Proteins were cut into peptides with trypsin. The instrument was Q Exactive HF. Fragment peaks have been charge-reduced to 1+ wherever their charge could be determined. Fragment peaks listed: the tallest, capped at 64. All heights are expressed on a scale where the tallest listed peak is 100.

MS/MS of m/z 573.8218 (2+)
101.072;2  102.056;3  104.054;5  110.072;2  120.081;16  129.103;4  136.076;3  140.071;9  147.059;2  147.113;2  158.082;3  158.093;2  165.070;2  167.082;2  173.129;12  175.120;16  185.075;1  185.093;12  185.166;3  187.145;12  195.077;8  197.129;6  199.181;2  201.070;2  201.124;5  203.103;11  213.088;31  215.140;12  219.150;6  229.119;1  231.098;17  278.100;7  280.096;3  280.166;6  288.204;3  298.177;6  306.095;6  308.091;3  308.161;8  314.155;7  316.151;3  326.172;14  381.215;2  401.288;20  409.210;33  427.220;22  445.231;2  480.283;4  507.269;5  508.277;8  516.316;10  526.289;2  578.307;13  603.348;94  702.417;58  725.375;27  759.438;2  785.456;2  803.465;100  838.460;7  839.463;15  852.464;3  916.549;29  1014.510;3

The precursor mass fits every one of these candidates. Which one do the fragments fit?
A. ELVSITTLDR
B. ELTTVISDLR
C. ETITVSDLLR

Option C. Matching the b and y ions to the spectrum gives 1 for A, 6 for B and 10 for C.

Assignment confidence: near certain
Fragment annotation: 102.06 is a1, 158.09 is y1-NH3, 173.13 is int TV-CO, 175.12 is y1, 187.15 is int TI-CO, 197.13 is int TI-H2O, 201.12 is int TV, 203.10 is a2, 213.09 is b2-H2O, 215.14 is int TI, 229.12 is int DL, 231.10 is b2, 288.20 is y2, 316.15 is int SDL, 326.17 is b3-H2O, 401.29 is y3, 427.22 is b4-H2O, 445.23 is b4, 516.32 is y4, 526.29 is b5-H2O, 603.35 is y5, 702.42 is y6, 785.46 is y7-H2O, 803.47 is y7, 916.55 is y8